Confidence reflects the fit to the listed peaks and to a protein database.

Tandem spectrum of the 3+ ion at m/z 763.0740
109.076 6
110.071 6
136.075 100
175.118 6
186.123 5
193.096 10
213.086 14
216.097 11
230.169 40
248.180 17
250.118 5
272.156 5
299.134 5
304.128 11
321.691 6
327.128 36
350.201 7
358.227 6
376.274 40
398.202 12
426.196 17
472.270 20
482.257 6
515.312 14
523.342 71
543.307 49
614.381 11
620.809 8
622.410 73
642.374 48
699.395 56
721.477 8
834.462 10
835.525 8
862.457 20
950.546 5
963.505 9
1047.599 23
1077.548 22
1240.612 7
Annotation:
m/z 376.274: y1 +K(tmt)
m/z 523.342: y2 +F
m/z 622.410: y3 +V
m/z 721.477: y4 +V
m/z 835.525: y5 +N
m/z 950.546: y6 +D
m/z 1047.599: y7 +P
m/z 358.227: b2 +(tmt)-GA
m/z 472.270: b3 +N
m/z 543.307: b4 +A
m/z 642.374: b5 +V
m/z 699.395: b6 +G
m/z 862.457: b7 +Y
m/z 963.505: b8 +T
m/z 1077.548: b9 +N
m/z 1240.612: b10 +Y
m/z 515.312: a4
m/z 614.381: a5
m/z 834.462: a7
m/z 213.086: internal PD
m/z 216.097: internal TN
m/z 327.128: internal PDN
m/z 426.196: internal PDNV
m/z 136.075: Imm-Y
m/z 230.169: tag ion
Sequences that fit:
  (tmt)-GANAVGYTNYPDNVVFK(tmt) (0.99)
Modified residues: a TMT 6/10/11-plex tag on the N-terminus and a TMT 6/10/11-plex tag on K17
Calculated mass: 2286.2050 Da
Bonds covered: 15 of 16
Measured neutral mass: 2286.200 Da
Order not shown by the fragments: G1-A2

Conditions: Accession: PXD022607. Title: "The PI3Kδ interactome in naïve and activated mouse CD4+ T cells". Organism of origin: Mus musculus. Sample details: material: CD4+ T cell blasts; extract: streptavidin affinity purification; mixed: p110δ-AviTag vs control pull-down, unstimulated vs TCR-stimulated. Protease: trypsin. Precursors were fragmented using HCD; instrument: Q Exactive Plus.